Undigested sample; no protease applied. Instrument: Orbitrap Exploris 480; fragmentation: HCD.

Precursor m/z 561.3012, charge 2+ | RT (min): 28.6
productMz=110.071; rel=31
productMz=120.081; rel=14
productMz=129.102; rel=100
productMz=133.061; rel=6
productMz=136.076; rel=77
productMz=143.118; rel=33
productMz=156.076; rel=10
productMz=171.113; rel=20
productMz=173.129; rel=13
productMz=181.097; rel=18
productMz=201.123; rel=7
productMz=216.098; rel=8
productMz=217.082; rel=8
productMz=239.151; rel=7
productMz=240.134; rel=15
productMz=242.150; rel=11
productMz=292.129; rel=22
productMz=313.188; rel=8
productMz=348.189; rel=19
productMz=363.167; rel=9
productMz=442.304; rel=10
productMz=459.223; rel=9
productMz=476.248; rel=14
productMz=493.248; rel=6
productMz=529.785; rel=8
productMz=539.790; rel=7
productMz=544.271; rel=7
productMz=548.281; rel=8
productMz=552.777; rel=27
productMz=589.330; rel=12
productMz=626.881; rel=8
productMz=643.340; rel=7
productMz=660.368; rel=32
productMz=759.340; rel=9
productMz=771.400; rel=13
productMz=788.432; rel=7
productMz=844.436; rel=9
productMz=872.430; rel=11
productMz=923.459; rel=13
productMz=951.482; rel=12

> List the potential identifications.
AVYQALQKSN
Estimated confidence: 99%

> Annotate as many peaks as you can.
y1+ at 133.061, imm(Y) at 136.076, a2+ at 143.118, b2+ at 171.113, internal LQ at 242.150, internal YQ at 292.129, internal QAL at 313.188, y3+ at 348.189, internal YQA at 363.167, y4-NH3+ at 459.223, y4+ at 476.248, y5+ at 589.330, y6-NH3+ at 643.340, y6+ at 660.368, y7-NH3+ at 771.400, y7+ at 788.432, y8+ at 951.482

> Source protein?
Lysophospholipase-like protein 1 (LYPLAL1, Q5VWZ2, Homo sapiens), residues 156 to 165.